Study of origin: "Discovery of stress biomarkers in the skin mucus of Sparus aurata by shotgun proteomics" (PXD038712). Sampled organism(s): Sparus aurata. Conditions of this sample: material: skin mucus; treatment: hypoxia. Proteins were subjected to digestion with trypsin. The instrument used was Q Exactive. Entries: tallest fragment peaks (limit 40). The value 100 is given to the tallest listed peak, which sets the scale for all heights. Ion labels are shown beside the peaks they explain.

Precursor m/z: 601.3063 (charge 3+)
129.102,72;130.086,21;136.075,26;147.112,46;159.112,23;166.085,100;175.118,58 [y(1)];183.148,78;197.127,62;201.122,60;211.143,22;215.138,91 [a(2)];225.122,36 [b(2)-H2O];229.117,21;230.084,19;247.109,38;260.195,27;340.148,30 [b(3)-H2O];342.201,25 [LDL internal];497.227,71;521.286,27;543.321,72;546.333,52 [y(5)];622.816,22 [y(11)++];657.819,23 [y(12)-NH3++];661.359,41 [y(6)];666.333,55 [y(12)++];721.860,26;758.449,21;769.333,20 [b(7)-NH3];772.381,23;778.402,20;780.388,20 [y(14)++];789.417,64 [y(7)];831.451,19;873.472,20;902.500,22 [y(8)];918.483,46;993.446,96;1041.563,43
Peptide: ELDLSNNNLQDSGVKR
Probability: 0.99
Formula: C73H124N24O29
Mass error: +0.3 ppm
Backbone bonds with an ion: 8 of 15
Residues the ladder does not order: E1-L2, D3-L4, S12-K15